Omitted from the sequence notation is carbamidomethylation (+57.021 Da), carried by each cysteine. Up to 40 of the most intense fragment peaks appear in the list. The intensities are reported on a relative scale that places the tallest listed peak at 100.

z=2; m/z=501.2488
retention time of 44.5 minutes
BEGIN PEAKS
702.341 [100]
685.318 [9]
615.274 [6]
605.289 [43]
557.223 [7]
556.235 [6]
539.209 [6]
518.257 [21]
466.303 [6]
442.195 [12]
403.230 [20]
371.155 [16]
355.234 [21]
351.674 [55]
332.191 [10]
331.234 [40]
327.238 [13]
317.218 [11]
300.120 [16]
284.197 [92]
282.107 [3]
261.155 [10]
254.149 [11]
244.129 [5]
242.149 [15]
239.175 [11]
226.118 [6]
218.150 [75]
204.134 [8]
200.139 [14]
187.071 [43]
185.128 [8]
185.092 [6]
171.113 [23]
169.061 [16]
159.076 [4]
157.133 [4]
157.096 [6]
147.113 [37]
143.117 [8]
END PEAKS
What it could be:
1. EGLPSDAANK | 99%
Modifications: none
Formula: C41H68N12O17
Monoisotopic mass: 1000.4825 Da
Matched intensity: 57%
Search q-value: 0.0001
Species: Bdellovibrio bacteriovorus
Measured neutral mass: 1000.483 Da
Stretches of unproven order: E1-G2
Fragment matches:
- 143.117: int GL-CO
- 147.113: y1
- 157.096: int PS-CO
- 159.076: a2
- 169.061: b2-H2O
- 171.113: int GL
- 185.092: int PS
- 187.071: b2
- 244.129: y2-NH3
- 261.155: y2
- 282.107: int PSD-H2O
- 300.120: int PSD
- 332.191: y3
- 351.674: y7 2+
- 371.155: int PSDA
- 403.230: y4
- 442.195: int PSDAA
- 518.257: y5
- 556.235: int PSDAAN
- 605.289: y6
- 685.318: y7-NH3
- 702.341: y7

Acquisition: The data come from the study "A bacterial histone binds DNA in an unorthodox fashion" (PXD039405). Conditions of this sample: organism: Bdellovibrio bacteriovorus; material: cells; extract: whole cell extract; method: Q Exactive, HCD, 120 min gradient. Proteins were subjected to digestion with trypsin. Fragmentation method: HCD.